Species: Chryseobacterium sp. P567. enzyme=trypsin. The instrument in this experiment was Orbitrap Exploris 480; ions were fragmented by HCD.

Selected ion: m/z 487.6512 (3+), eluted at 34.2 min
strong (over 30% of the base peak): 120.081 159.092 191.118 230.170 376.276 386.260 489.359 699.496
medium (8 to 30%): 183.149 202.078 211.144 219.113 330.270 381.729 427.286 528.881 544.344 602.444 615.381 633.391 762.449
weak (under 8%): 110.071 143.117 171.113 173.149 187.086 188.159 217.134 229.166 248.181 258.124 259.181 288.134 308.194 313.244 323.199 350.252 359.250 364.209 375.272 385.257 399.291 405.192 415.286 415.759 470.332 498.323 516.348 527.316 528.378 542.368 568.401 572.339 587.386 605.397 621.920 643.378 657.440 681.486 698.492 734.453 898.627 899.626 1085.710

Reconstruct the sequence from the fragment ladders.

The neutral mass of the precursor (m/z 487.6512, 3+) is 1459.932 Da.

y ions: C-terminus first, starting mass water plus a proton (19.018):
y1 376.276: +357.258 = K(+229.16)
y2 489.359: +113.083 = L/I
y3 602.444: +113.085 = L/I
y4 699.496: +97.052 = P
Whole peptide (MH+) minus the last y ion: 761.44 = an unassigned stretch

b ladder, starting at 1.007 for a proton, read from the N-terminus:
b2 219.113: +218.106 = tentatively A + F, order unknown
b3 405.192: +186.079 = W
b4 762.449: +357.257 = K(+229.16)

So far the sequence reads <gap 218.106>WK(tmt)PLLK(tmt), with masses in place of the unread parts. Read L as L or I.

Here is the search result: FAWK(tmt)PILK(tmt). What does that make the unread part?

218.106 = FA (calculated 218.106)
Peptide mass: 1459.932 Da (calculated).

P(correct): 0.99
Fragment matches: Imm-F (120.081), Imm-W (159.092), PI-CO internal (183.149), a2 (191.118), PI internal (211.144), b2 (219.113), intact tag (230.170), AW internal (258.124), y4 2+ (350.252), y1-NH3 (359.250), y1 (376.276), b4 2+ (381.729), b3 (405.192), y2 (489.359), WK(tmt)-CO internal (516.348), y5 2+ (528.881), WK(tmt) internal (544.344), K(tmt)PI internal (568.401), y3 (602.444), AWK(tmt) internal (615.381), y6 2+ (621.920), y7 2+ (657.440), y4-H2O (681.486), y4 (699.496), a4 (734.453), b4 (762.449)